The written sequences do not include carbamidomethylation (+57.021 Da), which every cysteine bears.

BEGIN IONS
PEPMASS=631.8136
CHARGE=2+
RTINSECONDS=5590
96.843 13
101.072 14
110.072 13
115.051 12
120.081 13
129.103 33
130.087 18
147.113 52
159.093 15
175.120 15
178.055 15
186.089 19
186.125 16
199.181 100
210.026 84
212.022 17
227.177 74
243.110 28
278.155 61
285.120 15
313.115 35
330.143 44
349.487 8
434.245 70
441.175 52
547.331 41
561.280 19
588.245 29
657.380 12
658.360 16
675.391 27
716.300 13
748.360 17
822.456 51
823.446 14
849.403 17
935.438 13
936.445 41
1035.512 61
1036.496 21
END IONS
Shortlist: {"(-17.03)-QSGGQFQIGVMK": "very high"}
Calculated mass: 1261.6125 Da
Precursor mass error: +0.1 ppm
Matched intensity: 50%
Bonds covered: 7 of 11
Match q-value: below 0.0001
Peak labels:
y_4	434.245
y_2	278.155
y_1	147.113
b_5	441.175
y_7	822.456
internal-SGGQ	330.143
y_5	547.331
b_4	313.115
y_1-H2O	129.103
b_6	588.245
internal-GGQ	243.110
y_6	675.391
y_1-NH3	130.087
y_6-NH3	658.360
a_4	285.120
imm(Q)	101.072
imm(F)	120.081
b_7	716.300

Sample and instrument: Protein digestion was performed with trypsin. The instrument used was Q Exactive.